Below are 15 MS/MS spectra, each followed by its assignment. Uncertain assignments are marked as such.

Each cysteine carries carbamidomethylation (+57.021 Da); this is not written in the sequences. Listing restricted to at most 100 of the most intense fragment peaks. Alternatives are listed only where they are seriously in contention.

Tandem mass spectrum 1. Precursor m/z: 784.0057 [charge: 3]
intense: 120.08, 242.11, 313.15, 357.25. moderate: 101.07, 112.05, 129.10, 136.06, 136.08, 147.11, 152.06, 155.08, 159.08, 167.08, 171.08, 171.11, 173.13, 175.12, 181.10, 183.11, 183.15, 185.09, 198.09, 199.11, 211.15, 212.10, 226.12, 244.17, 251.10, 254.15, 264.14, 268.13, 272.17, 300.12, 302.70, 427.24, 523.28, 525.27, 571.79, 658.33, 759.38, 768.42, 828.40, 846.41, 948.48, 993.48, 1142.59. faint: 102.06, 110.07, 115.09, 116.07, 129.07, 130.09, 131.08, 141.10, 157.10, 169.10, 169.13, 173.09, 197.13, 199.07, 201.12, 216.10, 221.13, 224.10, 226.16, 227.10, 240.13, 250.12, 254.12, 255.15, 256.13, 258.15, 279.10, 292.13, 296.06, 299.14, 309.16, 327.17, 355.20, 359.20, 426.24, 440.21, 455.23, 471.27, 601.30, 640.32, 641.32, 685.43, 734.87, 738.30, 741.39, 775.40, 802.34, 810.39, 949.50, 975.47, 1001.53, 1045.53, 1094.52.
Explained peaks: 313.15 is b4+, 120.08 is immonium F, 272.17 is y2+, 175.12 is y1+, 846.41 is y8+, 658.33 is y6+, 759.38 is y7+, 993.48 is y9+, 300.12 is internal-PSD, 828.40 is y8-H2O+, 101.07 is a2+, 198.09 is b3-H2O+, 216.10 is b3+, 129.07 is b2+, 255.15 is y2-NH3+, 802.34 is b9-H3PO4+, 640.32 is y6-H2O+, 299.14 is internal-NSP, 256.13 is internal-ASP, 601.30 is y5+, 359.20 is y3+, 1094.52 is y10+, 455.23 is y4-H2O+, 975.47 is y9-H2O+
Possible sequences:
  GASPSDFGT[+79.9663]PTSATFSTGQNSPR (toss-up)
  GAS[+79.9663]PSDFGTPTSATFSTGQNSPR (long shot)
  GASPSDFGTPTS[+79.9663]ATFSTGQNSPR (long shot)
  GASPS[+79.9663]DFGTPTSATFSTGQNSPR (long shot)
The doubt is over which residue is modified.
Neutral mass: 2348.995 Da

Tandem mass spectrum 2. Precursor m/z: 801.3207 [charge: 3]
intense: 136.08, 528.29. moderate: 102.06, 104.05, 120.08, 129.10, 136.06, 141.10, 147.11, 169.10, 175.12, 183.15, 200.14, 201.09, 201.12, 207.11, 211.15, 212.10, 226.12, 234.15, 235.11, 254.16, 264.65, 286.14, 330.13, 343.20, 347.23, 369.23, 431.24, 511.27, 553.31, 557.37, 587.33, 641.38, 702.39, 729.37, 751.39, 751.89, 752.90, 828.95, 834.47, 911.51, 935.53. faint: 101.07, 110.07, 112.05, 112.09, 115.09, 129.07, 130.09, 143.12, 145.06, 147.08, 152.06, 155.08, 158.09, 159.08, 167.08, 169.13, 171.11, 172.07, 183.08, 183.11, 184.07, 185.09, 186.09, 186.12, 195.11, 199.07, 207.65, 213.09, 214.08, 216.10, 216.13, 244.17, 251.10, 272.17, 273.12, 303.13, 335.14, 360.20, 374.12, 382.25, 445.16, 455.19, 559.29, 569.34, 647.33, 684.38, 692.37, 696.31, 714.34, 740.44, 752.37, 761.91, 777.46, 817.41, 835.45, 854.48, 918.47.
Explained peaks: 528.29 is y5+, 136.08 is immonium Y, 641.38 is y6+, 175.12 is y1+, 226.12 is internal-PAG, 264.65 is y5++, 911.51 is y9+, 431.24 is y4+, 511.27 is y5-NH3+, 104.05 is immonium M, 740.44 is y7+, 101.07 is immonium Q, 854.48 is y8+, 303.13 is b4+, 216.10 is internal-SGA, 158.09 is y1-NH3+, 214.08 is b3-H2O+, 360.20 is y3+, 147.08 is a2+, 335.14 is internal-NYG, 112.09 is immonium R-NH3
Possible sequences:
  SSGAST[+79.9663]PNYGMDY[+79.9663]GNVLPAGQR (long shot)
  SSGAS[+79.9663]T[+79.9663]PNYGMDYGNVLPAGQR (long shot)
  SSGAST[+79.9663]PNY[+79.9663]GMDYGNVLPAGQR (long shot)
  SSGAS[+79.9663]TPNYGMDY[+79.9663]GNVLPAGQR (long shot)
The doubt is over which residue is modified.
Neutral mass: 2400.940 Da

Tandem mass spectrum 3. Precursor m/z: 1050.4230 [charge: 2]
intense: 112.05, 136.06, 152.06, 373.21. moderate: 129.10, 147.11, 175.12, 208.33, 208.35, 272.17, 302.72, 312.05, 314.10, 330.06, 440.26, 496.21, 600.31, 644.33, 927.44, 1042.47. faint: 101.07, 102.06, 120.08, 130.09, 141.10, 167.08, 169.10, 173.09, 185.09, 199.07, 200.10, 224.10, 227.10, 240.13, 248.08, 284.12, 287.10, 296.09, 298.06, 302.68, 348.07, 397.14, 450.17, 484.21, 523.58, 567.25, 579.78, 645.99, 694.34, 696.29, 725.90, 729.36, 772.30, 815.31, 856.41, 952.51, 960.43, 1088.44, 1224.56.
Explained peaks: 373.21 is y3+, 147.11 is y1+, 129.10 is y1-H2O+, 1042.47 is y10+, 927.44 is y9+, 644.33 is y6+, 856.41 is y8+, 102.06 is immonium E, 130.09 is y1-NH3+, 173.09 is b2+
Possible sequences:
  ATS[+79.9663]EDVEM[+15.9949]VDAPDAAEPEK (very likely)
  AT[+79.9663]SEDVEM[+15.9949]VDAPDAAEPEK (long shot)
The doubt is over which residue is modified.
Explained intensity: 20% | Backbone bonds with an ion: 7 of 18 | Neutral mass: 2098.831 Da

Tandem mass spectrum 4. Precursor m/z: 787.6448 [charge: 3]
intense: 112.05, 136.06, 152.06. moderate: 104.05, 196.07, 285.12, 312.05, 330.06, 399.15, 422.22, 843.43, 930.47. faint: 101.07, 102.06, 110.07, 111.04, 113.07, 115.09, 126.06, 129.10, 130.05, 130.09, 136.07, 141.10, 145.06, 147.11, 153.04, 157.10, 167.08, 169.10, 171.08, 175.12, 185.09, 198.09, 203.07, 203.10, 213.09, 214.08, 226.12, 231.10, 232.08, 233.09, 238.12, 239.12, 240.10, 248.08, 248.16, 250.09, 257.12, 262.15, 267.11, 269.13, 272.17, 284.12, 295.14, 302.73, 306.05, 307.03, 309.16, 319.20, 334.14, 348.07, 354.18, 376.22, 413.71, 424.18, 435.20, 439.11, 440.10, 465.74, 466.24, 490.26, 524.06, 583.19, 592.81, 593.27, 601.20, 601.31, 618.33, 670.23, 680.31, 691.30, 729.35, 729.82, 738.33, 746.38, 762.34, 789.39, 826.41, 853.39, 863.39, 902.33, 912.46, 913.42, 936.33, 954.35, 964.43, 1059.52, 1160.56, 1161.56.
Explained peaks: 843.43 is y8+, 285.12 is b4-H2O+, 930.47 is y9+, 422.22 is y8++, 399.15 is internal-PADD, 104.05 is immonium M, 129.10 is y1-H2O+, 214.08 is b3-H2O+, 490.26 is y5+, 248.16 is y2+, 284.12 is internal-PAD, 729.35 is y7-NH3+, 618.33 is y6+, 102.06 is immonium E, 376.22 is y4+, 746.38 is y7+, 354.18 is internal-PQQ, 465.74 is y9++, 145.06 is b2+, 147.11 is y1+, 413.71 is y8-NH3++, 130.09 is y1-NH3+, 101.07 is immonium Q, 1059.52 is y10+, 826.41 is y8-NH3+, 738.33 is y14-H3PO4++, 1160.56 is y11+, 319.20 is y3+, 912.46 is y9-H2O+
Possible sequences:
  GSSAPADDSDS[+79.9663]MTESPQQNGATK (likely)
  GSS[+79.9663]APADDSDSMTESPQQNGATK (long shot)
  GSSAPADDS[+79.9663]DSMTESPQQNGATK (long shot)
  GSSAPADDSDSMT[+79.9663]ESPQQNGATK (long shot)
The doubt is over which residue is modified.
Neutral mass: 2359.913 Da

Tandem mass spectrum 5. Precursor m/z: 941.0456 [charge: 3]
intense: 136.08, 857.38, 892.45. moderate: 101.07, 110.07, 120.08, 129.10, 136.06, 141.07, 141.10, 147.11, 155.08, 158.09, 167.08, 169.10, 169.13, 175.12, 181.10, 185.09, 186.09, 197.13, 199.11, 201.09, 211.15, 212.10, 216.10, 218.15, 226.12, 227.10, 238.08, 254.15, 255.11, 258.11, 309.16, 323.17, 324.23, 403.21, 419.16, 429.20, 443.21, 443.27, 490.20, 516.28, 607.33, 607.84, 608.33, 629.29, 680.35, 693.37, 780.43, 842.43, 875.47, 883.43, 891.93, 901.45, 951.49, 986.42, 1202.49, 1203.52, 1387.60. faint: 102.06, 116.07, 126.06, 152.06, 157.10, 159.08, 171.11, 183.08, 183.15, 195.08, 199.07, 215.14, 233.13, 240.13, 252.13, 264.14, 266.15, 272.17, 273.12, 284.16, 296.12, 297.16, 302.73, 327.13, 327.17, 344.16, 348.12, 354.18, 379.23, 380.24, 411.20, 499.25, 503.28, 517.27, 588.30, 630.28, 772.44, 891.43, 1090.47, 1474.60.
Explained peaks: 136.08 is immonium Y, 857.38 is y7+, 255.11 is b3-H2O+, 175.12 is y1+, 226.12 is internal-AGP, 1202.49 is y10+, 186.09 is b2+, 158.09 is a2+, 101.07 is immonium Q, 110.07 is immonium H, 629.29 is y5+, 986.42 is y8+, 419.16 is b4-NH3+, 443.21 is y3+, 254.15 is internal-GPV, 258.11 is internal-DAA, 429.20 is y7++, 102.06 is immonium E, 284.16 is internal-PVS, 1474.60 is y13+, 266.15 is internal-PVS-H2O, 273.12 is b3+
Possible sequences:
  NASYDAAYS[+79.9663]AGPVSGQSEEPMGEHMR (toss-up)
  NASYDAAYSAGPVS[+79.9663]GQSEEPMGEHMR (long shot)
  NASYDAAY[+79.9663]SAGPVSGQSEEPMGEHMR (long shot)
  NASY[+79.9663]DAAYSAGPVSGQSEEPMGEHMR (long shot)
The doubt is over which residue is modified.
Neutral mass: 2820.115 Da

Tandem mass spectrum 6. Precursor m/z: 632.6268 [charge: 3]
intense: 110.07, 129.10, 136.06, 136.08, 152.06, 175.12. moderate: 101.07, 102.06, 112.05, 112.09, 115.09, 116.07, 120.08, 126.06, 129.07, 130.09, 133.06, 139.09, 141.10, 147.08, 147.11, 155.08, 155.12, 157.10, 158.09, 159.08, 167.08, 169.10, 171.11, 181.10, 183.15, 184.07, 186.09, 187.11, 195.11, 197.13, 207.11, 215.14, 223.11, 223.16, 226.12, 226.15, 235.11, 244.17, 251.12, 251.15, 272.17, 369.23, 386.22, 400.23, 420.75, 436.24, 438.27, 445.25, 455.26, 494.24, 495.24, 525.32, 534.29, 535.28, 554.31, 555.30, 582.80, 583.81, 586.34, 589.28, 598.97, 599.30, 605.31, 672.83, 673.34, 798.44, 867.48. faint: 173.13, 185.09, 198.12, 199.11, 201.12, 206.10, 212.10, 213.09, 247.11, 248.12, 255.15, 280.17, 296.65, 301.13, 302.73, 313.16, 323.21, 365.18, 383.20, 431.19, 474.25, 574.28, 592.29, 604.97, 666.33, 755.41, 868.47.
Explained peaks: 129.10 is y1-H2O+, 136.08 is immonium Y, 110.07 is immonium H, 244.17 is y2+, 101.07 is immonium Q, 438.27 is y4+, 226.15 is y2-H2O+, 147.11 is y1+, 130.09 is y1-NH3+, 495.24 is b4+, 171.11 is y3++, 323.21 is y3-H2O+, 301.13 is b2+, 592.29 is b5+, 248.12 is b4++, 296.65 is b5++, 574.28 is b5-H2O+
Possible sequences:
  HYPPPPQS[+79.9663]AGSSATPPPK (toss-up)
  HYPPPPQSAGS[+79.9663]SATPPPK (long shot)
  HYPPPPQSAGSSAT[+79.9663]PPPK (long shot)
  HYPPPPQSAGSS[+79.9663]ATPPPK (long shot)
The doubt is over which residue is modified.
Neutral mass: 1894.859 Da

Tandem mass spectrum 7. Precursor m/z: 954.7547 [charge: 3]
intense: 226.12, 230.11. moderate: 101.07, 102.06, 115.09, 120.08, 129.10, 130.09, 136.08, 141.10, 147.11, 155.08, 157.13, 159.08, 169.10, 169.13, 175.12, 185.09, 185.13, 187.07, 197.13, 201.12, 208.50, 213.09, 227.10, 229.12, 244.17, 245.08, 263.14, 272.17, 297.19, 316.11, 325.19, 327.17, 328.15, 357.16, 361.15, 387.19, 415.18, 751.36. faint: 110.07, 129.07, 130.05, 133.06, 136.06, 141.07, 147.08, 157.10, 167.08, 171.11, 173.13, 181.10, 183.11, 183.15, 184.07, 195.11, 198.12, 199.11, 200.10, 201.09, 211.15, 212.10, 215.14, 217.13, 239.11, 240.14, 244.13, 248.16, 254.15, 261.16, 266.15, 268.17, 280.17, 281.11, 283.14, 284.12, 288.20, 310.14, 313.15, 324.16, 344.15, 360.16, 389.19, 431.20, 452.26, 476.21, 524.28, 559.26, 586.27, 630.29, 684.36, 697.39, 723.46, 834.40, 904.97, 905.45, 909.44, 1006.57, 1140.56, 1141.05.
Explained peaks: 120.08 is immonium F, 129.10 is y1-H2O+, 213.09 is b2+, 751.36 is y7+, 147.11 is y1+, 101.07 is immonium Q, 185.09 is a2+, 102.06 is immonium E, 130.09 is y1-NH3+, 452.26 is y4+, 630.29 is b6+, 360.16 is b3+, 431.20 is b4+, 909.44 is y9+, 248.16 is y2+, 559.26 is b5+, 834.40 is y8-H2O+
Possible sequences:
  DPFAQAFGQSTPPELS[+79.9663]AEGTPSDGFTK (toss-up)
  DPFAQAFGQST[+79.9663]PPELSAEGTPSDGFTK (long shot)
  DPFAQAFGQSTPPELSAEGT[+79.9663]PSDGFTK (long shot)
  DPFAQAFGQS[+79.9663]TPPELSAEGTPSDGFTK (long shot)
The doubt is over which residue is modified.
Neutral mass: 2861.242 Da

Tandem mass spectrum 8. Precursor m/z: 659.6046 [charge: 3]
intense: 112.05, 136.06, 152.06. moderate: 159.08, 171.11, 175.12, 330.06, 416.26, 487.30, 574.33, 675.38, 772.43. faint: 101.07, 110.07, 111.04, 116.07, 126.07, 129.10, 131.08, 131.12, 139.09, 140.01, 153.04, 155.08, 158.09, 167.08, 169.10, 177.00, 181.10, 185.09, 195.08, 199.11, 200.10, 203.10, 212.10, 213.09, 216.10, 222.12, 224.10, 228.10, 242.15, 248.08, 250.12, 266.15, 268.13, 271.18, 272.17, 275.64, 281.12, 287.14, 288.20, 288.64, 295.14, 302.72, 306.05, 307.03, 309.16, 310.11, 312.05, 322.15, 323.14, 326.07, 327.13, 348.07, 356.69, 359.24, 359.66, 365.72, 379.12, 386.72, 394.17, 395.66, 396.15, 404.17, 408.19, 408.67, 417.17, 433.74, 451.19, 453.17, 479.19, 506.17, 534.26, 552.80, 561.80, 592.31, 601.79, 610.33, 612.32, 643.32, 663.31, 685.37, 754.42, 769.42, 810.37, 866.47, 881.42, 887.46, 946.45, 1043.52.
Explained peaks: 772.43 is y8+, 574.33 is y6+, 416.26 is y4+, 175.12 is y1+, 675.38 is y7+, 487.30 is y5+, 159.08 is b2+, 327.13 is internal-PND, 228.10 is b3-H3PO4+, 386.72 is y8++, 326.07 is b3+, 754.42 is y8-H2O+, 131.08 is a2+, 887.46 is y9+, 216.10 is internal-SAG, 271.18 is y2-NH3+, 242.15 is internal-GAI, 200.10 is internal-AGA, 287.14 is internal-SAGA, 158.09 is y1-NH3+, 288.20 is y2+, 359.24 is y3+, 506.17 is b5-H2O+
Possible sequences:
  TGS[+79.9663]PTSTS[+79.9663]PNDPTSAGAIR (likely)
  TGS[+79.9663]PTST[+79.9663]SPNDPTSAGAIR (long shot)
  TGS[+79.9663]PTS[+79.9663]TSPNDPTSAGAIR (long shot)
  TGS[+79.9663]PT[+79.9663]STSPNDPTSAGAIR (long shot)
The doubt is over which residue is modified.
Neutral mass: 1975.792 Da

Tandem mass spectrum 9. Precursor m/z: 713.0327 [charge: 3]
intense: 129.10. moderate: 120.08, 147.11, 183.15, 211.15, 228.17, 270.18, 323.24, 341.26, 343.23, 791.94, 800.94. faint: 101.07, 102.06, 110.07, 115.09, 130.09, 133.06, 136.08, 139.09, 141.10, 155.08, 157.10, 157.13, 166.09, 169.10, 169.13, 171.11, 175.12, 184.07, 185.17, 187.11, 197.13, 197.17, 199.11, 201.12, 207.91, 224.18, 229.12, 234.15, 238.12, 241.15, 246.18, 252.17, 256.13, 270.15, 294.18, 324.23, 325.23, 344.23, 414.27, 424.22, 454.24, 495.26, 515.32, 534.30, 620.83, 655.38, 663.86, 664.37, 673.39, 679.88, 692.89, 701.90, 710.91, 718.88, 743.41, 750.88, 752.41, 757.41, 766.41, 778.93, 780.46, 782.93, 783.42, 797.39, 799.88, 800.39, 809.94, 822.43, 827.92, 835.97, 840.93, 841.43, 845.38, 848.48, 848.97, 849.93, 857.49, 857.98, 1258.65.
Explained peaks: 129.10 is y1-H2O+, 228.17 is b2+, 270.18 is b5++, 341.26 is b3+, 343.23 is y3+, 147.11 is y1+, 211.15 is b2-NH3+, 323.24 is b3-H2O+, 130.09 is y1-NH3+, 849.93 is y17-H3PO4++, 780.46 is y8-H3PO4+, 256.13 is internal-PTG, 750.88 is y15-H3PO4++, 238.12 is internal-PTG-H2O, 495.26 is internal-PTGPAA, 414.27 is y4+, 324.23 is b3-NH3+, 515.32 is y5+, 424.22 is internal-PTGPA, 270.15 is internal-TAP, 246.18 is y2+
Possible sequences:
  VKIPTGPAATS[+79.9663]RPVS[+79.9663]TAPVK (toss-up)
  VKIPTGPAAT[+79.9663]SRPVS[+79.9663]TAPVK (long shot)
  VKIPTGPAAT[+79.9663]S[+79.9663]RPVSTAPVK (long shot)
  VKIPT[+79.9663]GPAATSRPVS[+79.9663]TAPVK (long shot)
The doubt is over which residue is modified.
Neutral mass: 2136.076 Da

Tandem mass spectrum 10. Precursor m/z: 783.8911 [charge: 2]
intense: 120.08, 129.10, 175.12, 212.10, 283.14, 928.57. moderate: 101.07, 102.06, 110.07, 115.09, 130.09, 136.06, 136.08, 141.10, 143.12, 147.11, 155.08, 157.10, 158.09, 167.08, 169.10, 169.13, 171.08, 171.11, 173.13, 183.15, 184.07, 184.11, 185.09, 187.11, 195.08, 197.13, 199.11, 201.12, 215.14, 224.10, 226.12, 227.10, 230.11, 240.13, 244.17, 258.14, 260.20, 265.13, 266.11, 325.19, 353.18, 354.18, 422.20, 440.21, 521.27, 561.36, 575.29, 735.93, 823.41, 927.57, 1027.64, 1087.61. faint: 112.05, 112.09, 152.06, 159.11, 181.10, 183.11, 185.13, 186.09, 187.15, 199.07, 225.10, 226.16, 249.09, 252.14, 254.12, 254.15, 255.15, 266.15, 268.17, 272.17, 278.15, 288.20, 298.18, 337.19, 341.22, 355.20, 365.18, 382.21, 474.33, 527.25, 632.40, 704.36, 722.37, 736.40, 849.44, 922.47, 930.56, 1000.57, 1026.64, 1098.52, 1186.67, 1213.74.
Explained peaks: 212.10 is b2+, 129.10 is y1-H2O+, 283.14 is b3+, 147.11 is y1+, 266.11 is b3-NH3+, 195.08 is b2-NH3+, 130.09 is y1-NH3+, 240.13 is internal-AVS-H2O, 1087.61 is y11-H3PO4+, 258.14 is internal-AVS, 260.20 is y2+, 265.13 is b3-H2O+, 184.11 is a2+, 561.36 is y5+, 382.21 is b4+, 255.15 is a3+, 632.40 is y6+, 474.33 is y4+, 1186.67 is y12-H3PO4+, 365.18 is b4-NH3+, 268.17 is internal-PAV, 1000.57 is y10-H3PO4+
Possible sequences:
  NPAVSADS[+79.9663]LASTLLK (toss-up)
  NPAVS[+79.9663]ADSLASTLLK (long shot)
The doubt is over which residue is modified.
Neutral mass: 1565.768 Da

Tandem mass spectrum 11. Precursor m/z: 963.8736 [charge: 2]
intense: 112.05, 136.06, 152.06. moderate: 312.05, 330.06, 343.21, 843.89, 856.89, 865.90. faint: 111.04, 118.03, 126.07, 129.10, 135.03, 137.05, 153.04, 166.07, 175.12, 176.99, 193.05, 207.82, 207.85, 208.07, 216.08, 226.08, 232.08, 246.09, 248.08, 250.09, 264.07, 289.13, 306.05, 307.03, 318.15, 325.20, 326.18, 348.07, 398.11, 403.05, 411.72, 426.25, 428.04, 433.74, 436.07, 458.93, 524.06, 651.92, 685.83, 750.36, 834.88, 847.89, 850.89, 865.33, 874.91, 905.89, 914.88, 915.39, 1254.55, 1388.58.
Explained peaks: 343.21 is y3+, 175.12 is y1+, 246.09 is b3+, 326.18 is y3-NH3+, 914.88 is p-H3PO4++, 325.20 is y3-H2O+, 426.25 is y4-H3PO4+
Possible sequences:
  GMGAT[+79.9663]SASSDGSGRTT[+79.9663]PAR (long shot)
  GMGATS[+79.9663]ASSDGSGRTT[+79.9663]PAR (long shot)
  GMGATSASSDGS[+79.9663]GRTT[+79.9663]PAR (long shot)
  GMGATSASSDGSGRT[+79.9663]T[+79.9663]PAR (long shot)
The doubt is over which residue is modified.
Neutral mass: 1925.733 Da

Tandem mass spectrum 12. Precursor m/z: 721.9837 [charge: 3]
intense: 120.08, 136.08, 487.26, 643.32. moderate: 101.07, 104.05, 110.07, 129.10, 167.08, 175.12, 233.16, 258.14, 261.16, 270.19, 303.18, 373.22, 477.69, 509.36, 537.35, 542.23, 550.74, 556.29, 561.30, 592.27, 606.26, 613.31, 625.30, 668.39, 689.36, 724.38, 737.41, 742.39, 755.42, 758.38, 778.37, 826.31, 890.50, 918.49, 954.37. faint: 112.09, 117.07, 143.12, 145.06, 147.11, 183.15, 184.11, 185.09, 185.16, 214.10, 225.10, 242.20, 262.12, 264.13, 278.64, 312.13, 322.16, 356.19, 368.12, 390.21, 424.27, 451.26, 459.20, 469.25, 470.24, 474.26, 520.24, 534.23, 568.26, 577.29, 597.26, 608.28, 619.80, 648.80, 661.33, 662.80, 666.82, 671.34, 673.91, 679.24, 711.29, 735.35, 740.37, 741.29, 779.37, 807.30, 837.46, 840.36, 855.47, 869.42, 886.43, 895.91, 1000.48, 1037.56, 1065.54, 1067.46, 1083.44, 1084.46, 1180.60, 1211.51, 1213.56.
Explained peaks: 120.08 is immonium F, 487.26 is y4+, 643.32 is y6-H3PO4+, 175.12 is y1+, 606.26 is b11++, 258.14 is b3+, 110.07 is immonium H, 742.39 is y7-H3PO4+, 167.08 is internal-PS-H2O, 233.16 is internal-IF-CO, 101.07 is immonium Q, 542.23 is b10++, 261.16 is internal-IF, 556.29 is y5-H3PO4+, 303.18 is y2+, 597.26 is b11-H2O++, 322.16 is y6-H3PO4++, 1083.44 is b10+, 312.13 is internal-SSH, 741.29 is y6+, 469.25 is y4-H2O+, 145.06 is b2+, 278.64 is y5-H3PO4++, 840.36 is y7+, 662.80 is b12++, 855.47 is y8-H3PO4+, 1213.56 is y11-H3PO4+, 470.24 is y4-NH3+, 368.12 is internal-HDD, 112.09 is immonium R-NH3, 1211.51 is b11+, 390.21 is y3+, 185.09 is internal-PS, 225.10 is internal-SH, 117.07 is a2+, 459.20 is internal-FSSH
Possible sequences:
  SGIFSSHHDDQLVSS[+79.9663]PSQR (near certain)
Explained intensity: 51% | Backbone bonds with an ion: 10 of 18 | Neutral mass: 2162.929 Da

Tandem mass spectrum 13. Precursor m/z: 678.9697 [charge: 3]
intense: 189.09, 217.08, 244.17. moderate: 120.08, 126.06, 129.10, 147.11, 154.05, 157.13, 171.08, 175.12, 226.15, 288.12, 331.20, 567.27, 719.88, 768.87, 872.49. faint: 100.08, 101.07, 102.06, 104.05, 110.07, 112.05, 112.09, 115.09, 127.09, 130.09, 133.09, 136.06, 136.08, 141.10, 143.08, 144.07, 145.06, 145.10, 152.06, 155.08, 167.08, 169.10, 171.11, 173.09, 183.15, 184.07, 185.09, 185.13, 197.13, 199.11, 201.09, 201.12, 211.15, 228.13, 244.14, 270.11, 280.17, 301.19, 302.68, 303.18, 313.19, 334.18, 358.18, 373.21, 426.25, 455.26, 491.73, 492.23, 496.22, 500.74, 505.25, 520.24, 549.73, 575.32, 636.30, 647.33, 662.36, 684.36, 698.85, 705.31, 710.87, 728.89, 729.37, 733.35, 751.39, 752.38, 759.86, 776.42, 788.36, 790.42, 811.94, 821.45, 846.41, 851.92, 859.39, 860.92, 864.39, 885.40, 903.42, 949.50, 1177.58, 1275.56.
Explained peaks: 217.08 is b2+, 189.09 is a2+, 244.17 is y2+, 288.12 is b3+, 129.10 is y1-H2O+, 331.20 is y3+, 157.13 is internal-AI-CO, 768.87 is y14-H3PO4++, 226.15 is y2-H2O+, 147.11 is y1+, 872.49 is y8+, 662.36 is y6+, 185.09 is internal-SP, 185.13 is internal-AI, 102.06 is immonium E, 860.92 is y16-H3PO4++, 270.11 is b3-H2O+, 183.15 is internal-PL-CO, 733.35 is y13-H3PO4++, 575.32 is y5+, 130.09 is y1-NH3+, 104.05 is immonium M, 211.15 is internal-PL, 173.09 is internal-EA-CO, 201.12 is internal-LS, 201.09 is internal-EA, 167.08 is internal-SP-H2O, 112.09 is immonium R-NH3, 244.14 is internal-SR, 358.18 is internal-SRN, 313.19 is y3-H2O+, 698.85 is y12++
Possible sequences:
  SEAIAS[+79.9663]SRNS[+79.9663]PLSMLSPK (likely)
  SEAIASS[+79.9663]RNS[+79.9663]PLSMLSPK (long shot)
The doubt is over which residue is modified.
Neutral mass: 2033.887 Da

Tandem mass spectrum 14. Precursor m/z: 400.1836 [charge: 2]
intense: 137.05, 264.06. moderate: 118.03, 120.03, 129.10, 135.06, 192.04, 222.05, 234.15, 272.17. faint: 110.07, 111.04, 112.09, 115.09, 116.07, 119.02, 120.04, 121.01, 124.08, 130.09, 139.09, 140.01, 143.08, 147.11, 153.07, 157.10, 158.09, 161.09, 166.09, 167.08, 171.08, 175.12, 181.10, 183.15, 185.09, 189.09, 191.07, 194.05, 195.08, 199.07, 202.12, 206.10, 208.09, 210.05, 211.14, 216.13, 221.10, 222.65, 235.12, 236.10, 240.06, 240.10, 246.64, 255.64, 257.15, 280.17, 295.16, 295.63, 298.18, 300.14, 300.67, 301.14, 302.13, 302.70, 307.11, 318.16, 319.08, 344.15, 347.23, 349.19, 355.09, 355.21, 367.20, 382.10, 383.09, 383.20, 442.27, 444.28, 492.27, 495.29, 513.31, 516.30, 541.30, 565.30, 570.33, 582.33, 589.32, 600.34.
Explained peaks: 234.15 is y2+, 129.10 is y1-H2O+, 161.09 is a2+, 444.28 is y4+, 147.11 is y1+, 513.31 is y5-H3PO4+, 189.09 is b2+, 130.09 is y1-NH3+, 600.34 is y6-H3PO4+, 347.23 is y3+, 171.08 is b2-H2O+, 300.67 is y6-H3PO4++, 216.13 is y2-H2O+, 257.15 is y5-H3PO4++, 222.65 is y4++
Possible sequences:
  TSS[+79.9663]PLSK (very likely)
Explained intensity: 13% | Backbone bonds with an ion: 5 of 6 | Neutral mass: 798.353 Da

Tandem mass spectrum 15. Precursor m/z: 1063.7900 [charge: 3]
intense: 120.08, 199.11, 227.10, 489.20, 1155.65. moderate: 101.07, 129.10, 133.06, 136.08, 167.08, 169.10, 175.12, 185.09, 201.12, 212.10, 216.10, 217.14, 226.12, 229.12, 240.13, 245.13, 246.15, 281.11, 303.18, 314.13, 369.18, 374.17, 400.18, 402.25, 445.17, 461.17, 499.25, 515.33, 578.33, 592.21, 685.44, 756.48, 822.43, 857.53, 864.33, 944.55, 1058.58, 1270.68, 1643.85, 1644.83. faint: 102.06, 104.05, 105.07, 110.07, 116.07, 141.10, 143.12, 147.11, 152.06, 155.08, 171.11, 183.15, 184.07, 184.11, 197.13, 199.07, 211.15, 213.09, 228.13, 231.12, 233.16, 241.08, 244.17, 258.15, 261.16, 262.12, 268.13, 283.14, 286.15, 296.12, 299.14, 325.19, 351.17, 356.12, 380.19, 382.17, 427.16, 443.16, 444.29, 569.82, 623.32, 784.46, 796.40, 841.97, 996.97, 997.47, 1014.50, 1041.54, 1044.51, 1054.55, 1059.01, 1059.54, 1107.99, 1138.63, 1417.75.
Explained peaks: 1155.65 is y11+, 120.08 is immonium F, 489.20 is internal-PEFD, 515.33 is y4+, 175.12 is y1+, 685.44 is y6+, 303.18 is y2+, 592.21 is b5+, 402.25 is y3+, 756.48 is y7+, 857.53 is y8+, 461.17 is b4+, 1270.68 is y12+, 822.43 is y15++, 374.17 is internal-PEF, 185.09 is a2+, 944.55 is y9+, 1643.85 is y15+, 400.18 is internal-PNST, 864.33 is b8+, 101.07 is immonium Q, 578.33 is y11++, 314.13 is b3+, 443.16 is b4-H2O+, 1417.75 is y13+, 296.12 is b3-H2O+, 299.14 is internal-PNS, 104.05 is immonium M, 1138.63 is y11-NH3+, 102.06 is immonium E, 569.82 is y11-NH3++, 213.09 is b2+
Possible sequences:
  [-17.0265]-QTTM[+15.9949]MSNAS[+79.9663]DDTAIPEFDPNSTAGILVQR (toss-up)
  [-17.0265]-QTTM[+15.9949]MSNASDDT[+79.9663]AIPEFDPNSTAGILVQR (long shot)
  [-17.0265]-QTTMM[+15.9949]SNAS[+79.9663]DDTAIPEFDPNSTAGILVQR (long shot)
The doubt is over which residue is modified.
Neutral mass: 3188.348 Da

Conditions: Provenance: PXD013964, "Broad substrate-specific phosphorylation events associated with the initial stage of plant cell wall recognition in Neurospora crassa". Organism of origin: Neurospora crassa. Proteolysis: trypsin. MS instrument: Q Exactive.